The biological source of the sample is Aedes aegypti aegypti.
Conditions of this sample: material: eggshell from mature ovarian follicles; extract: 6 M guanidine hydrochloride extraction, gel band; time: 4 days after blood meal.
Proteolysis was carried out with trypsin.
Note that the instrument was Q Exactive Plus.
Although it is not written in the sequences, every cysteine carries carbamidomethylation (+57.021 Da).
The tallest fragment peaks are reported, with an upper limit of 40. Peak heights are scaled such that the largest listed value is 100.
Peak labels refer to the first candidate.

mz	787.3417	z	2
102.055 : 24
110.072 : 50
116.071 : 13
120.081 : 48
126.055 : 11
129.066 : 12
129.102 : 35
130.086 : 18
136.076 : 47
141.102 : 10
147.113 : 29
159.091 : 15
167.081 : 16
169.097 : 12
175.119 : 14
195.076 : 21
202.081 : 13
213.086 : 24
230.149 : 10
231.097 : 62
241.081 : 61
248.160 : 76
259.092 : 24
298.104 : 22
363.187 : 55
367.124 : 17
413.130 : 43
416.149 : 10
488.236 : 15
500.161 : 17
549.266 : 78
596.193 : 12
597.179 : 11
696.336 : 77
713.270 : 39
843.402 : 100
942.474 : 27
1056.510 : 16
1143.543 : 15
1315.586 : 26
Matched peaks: 147.113 is y1 +K, 248.160 is y2 +T, 363.187 is y3 +D, 549.266 is y4 +W, 696.336 is y5 +F, 843.402 is y6 +F, 942.474 is y7 +V, 1056.510 is y8 +N, 1143.543 is y9 +S, 1315.586 is y11 +GD, 259.092 is b2 +EE, 129.102 is y1-H2O, 130.086 is y1-NH3, 230.149 is y2-H2O, 241.081 is b2-H2O, 298.104 is b3-H2O, 413.130 is b4-H2O, 500.161 is b5-H2O, 713.270 is b7-H2O, 102.055 is a1, 231.097 is a2, 202.081 is int. SN, 120.081 is imm(F), 159.091 is imm(W)
Putative IDs:
1. EEGDSNVFFWDTK - 99%
Modifications: none
Chemical formula: C71H96N16O25
Monoisotopic mass: 1572.6733 Da
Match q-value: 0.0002
Stretches of unproven order: G3-D4